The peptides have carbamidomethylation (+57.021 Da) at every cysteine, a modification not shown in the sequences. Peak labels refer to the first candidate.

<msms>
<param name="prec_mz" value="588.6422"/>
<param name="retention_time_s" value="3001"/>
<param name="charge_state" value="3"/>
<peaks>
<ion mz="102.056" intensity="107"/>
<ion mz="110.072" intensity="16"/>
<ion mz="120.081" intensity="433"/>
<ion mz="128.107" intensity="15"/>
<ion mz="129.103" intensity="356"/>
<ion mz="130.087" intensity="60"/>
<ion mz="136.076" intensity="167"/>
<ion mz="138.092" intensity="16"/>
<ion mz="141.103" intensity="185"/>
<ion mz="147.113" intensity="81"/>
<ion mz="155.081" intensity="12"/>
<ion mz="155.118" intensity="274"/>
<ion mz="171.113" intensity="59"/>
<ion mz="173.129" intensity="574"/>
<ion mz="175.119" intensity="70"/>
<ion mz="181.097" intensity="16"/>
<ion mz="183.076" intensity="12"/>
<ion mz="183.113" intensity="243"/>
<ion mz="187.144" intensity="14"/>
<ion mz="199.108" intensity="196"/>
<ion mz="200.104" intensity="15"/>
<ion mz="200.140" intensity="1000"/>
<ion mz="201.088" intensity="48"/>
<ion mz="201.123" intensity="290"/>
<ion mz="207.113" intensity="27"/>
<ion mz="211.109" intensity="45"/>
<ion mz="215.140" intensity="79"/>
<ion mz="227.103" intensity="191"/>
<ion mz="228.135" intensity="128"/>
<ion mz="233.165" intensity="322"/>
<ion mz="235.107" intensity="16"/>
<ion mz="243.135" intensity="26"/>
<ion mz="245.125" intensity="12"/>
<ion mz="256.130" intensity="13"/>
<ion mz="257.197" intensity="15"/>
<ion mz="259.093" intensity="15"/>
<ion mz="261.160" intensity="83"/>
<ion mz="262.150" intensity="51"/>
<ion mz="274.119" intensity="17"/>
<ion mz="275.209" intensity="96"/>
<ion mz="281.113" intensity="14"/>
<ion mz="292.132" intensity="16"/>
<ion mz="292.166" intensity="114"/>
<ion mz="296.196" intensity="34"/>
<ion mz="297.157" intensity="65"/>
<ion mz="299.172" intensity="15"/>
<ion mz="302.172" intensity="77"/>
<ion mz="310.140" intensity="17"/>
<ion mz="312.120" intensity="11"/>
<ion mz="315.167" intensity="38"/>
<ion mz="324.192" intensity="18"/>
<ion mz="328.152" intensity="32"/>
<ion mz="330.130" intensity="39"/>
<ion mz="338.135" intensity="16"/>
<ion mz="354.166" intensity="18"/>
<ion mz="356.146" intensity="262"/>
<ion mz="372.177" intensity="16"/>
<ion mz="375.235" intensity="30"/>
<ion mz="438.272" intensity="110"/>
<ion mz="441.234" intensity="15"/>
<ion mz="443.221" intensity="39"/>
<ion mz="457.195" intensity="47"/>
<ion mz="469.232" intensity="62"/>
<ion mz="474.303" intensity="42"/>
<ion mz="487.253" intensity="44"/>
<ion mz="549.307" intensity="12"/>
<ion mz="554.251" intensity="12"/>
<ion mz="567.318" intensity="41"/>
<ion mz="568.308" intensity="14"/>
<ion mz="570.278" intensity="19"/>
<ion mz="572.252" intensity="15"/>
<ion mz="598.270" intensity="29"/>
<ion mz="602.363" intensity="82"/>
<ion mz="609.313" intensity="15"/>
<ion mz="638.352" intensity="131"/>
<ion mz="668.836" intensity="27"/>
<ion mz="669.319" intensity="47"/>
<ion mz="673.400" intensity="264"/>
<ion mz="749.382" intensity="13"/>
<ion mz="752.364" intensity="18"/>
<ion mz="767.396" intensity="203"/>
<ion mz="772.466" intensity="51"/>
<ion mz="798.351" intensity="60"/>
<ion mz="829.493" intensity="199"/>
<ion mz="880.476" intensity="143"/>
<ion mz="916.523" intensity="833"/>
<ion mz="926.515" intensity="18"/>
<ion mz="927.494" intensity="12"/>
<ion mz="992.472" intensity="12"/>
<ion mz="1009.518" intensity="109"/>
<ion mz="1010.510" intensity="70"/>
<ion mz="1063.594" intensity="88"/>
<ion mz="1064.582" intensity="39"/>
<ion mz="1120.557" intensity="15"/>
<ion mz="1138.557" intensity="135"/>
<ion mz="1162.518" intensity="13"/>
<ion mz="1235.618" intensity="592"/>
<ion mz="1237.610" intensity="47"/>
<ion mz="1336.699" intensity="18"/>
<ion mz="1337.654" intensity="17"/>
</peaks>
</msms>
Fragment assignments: 147.113: y1, 275.209: y2, 438.272: y3, 567.318: y4, 638.352: y5, 767.396: y6, 880.476: y7, 1009.518: y8, 1138.557: y9, 1235.618: y10, 668.836: y11^2+, 228.135: b2, 315.167: b3, 129.103: y1-18, 130.087: y1-17, 257.197: y2-18, 549.307: y4-18, 749.382: y6-18, 1120.557: y9-18, 211.109: b2-17, 297.157: b3-18, 200.140: a2, 302.172: int(SIT), 310.140: int(TPE-18), 312.120: int(EAE-18), 328.152: int(TPE), 330.130: int(EAE), 338.135: int(PEE-18), 354.166: int(EEI-18), 356.146: int(PEE), 372.177: int(EEI), 441.234: int(ITPE), 457.195: int(TPEE), 469.232: int(PEEI), 598.270: int(PEEIE), 102.056: imm E, 136.076: imm Y
Hits: {"NISITPEEIEAEYKK": "99%"}
Modified residues: none; Chemical formula: C78H126N18O28; Matched intensity: 43%; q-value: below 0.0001; Precursor neutral mass: 1762.905 Da
Likely interfering peptide: IFSGVAQVISR (2+, m/z 588.84): 175.119: y1, 261.160: b2, 262.150: y2, 375.235: y3, 474.303: y4, 602.363: y5, 673.400: y6, 772.466: y7, 829.493: y8, 916.523: y9, 1063.594: y10

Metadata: The proteins underwent trypsin digestion. Instrument of acquisition: Q Exactive.